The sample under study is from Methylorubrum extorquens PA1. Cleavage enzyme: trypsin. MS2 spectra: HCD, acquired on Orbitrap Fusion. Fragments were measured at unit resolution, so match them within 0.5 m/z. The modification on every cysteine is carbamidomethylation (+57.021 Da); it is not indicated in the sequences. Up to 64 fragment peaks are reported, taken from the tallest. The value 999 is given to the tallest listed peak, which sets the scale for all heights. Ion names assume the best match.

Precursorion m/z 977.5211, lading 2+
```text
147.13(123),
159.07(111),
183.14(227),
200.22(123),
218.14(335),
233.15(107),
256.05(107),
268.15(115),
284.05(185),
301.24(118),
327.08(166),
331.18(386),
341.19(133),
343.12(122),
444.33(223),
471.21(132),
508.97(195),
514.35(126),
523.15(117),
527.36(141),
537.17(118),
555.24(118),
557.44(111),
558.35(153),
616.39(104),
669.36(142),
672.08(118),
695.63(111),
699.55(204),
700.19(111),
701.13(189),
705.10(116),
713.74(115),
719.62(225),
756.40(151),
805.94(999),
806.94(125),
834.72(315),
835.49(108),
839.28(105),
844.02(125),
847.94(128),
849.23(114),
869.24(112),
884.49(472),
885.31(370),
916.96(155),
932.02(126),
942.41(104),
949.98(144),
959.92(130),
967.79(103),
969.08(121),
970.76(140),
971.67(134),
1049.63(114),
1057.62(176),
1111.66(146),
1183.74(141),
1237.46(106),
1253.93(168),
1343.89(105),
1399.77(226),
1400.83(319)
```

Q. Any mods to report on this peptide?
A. None.

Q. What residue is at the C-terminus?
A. K (lysine).

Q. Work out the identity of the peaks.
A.
147.13	y1+
218.14	y2+
331.18	y3+
444.33	y4+
557.44	y5+
1057.62	y9+
672.08	y12++
1399.77	y13+
805.94	y15++
884.49	y17++
555.24	b6+
669.36	b8+
200.22	y2-H2O+
327.08	b4-H2O+
159.07	a2+
527.36	a6+

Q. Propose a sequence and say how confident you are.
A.
* ADTGPIGGDLSHEFIILAK, confident, 99%

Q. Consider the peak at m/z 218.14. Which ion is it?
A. It is y2+ at m/z 218.14: the last 2 residues (AK), charge 1+.

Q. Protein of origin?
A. Proline--tRNA ligase (proS, A9W1L5), residues 197 to 215.